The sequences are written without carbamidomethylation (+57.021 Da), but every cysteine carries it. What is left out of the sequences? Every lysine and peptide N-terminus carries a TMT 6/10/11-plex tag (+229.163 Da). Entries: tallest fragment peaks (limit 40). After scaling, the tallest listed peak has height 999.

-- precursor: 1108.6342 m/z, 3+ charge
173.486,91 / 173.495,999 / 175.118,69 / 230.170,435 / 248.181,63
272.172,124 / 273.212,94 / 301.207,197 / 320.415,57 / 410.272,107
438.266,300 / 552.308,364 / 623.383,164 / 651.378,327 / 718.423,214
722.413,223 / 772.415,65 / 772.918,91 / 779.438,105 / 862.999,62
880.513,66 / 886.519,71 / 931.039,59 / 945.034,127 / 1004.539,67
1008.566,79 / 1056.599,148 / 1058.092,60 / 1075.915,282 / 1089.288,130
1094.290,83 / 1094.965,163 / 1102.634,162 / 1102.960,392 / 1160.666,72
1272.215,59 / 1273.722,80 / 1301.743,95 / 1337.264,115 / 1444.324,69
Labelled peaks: 175.12 (y1 +R), 272.17 (y2 +P), 718.42 (y12++), 1301.74 (y22++), 1337.26 (y23++ +A), 1008.57 (y26+++ +HNV), 301.21 (b1 +A), 438.27 (b2 +H), 552.31 (b3 +N), 651.38 (b4 +V), 722.41 (b5 +A), 779.44 (b6 +G), 1004.54 (b9 +PGA), 880.51 (b14++), 945.03 (b15++ +E), 273.21 (a1), 410.27 (a2), 623.38 (a4), 1102.63 (p-H2O+++), 1102.96 (p-NH3+++), 230.17 (cleaved tag)
Call: AHNVAGPGAPVTTKEPVTVQEILQRPR
Match probability: 90%
Lower-ranked matches: none found
Calculated monoisotopic mass: 3322.8879 Da | Mass error: -2.2 ppm | Matched intensity: 59% | Bond coverage: 11 of 26 | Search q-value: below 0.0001

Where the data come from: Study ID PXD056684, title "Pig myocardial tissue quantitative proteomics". The biological source of the sample is Sus scrofa domesticus. Conditions of this sample: strain: Large White; material: myocardial tissue. Proteolysis was carried out with trypsin. MS/MS on Orbitrap Fusion, fragmentation by HCD.